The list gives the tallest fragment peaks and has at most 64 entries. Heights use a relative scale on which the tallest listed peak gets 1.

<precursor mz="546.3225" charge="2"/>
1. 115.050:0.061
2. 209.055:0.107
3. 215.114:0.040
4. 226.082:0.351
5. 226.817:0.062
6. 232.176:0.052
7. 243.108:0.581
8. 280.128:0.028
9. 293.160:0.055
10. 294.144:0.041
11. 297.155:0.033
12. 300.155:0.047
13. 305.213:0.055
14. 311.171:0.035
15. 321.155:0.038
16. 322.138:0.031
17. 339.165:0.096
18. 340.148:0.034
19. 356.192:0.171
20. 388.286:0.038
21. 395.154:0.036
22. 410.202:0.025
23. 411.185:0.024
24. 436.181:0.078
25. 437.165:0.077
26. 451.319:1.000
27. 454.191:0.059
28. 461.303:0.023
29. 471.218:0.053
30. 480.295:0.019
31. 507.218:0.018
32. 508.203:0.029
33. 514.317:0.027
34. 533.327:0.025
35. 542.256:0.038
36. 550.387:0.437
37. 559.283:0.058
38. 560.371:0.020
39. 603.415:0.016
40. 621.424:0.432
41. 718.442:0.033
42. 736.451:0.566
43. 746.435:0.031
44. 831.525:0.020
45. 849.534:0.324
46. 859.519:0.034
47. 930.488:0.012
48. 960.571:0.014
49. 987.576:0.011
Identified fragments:
451.319	y1+
243.108	b2+
736.451	y4+
550.387	y2+
621.424	y3+
226.082	b2-NH3+
849.534	y5+
356.192	b3+
339.165	b3-NH3+
454.191	b4-NH3+
305.213	intact tag
471.218	b4+
300.155	int(LDA)
215.114	a2+
542.256	b5+
718.442	y4-H2O+
831.525	y5-H2O+
480.295	y6-H2O++
603.415	y3-H2O+
960.571	y6-NH3+
Top candidate: NQLDAVK[TMTpro], 0.99
Modified residues: a TMTpro tag on K7 | Molecular formula: C41[13C]7H83N11[15N]2O15 | Mass error: -0.2 ppm | Organism: Bdellovibrio bacteriovorus | Measured neutral mass: 1090.630 Da | Residues whose order the peaks leave open: N1-Q2

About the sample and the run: Proteins were digested with trypsin. What were the spectra measured on? Orbitrap Fusion Lumos.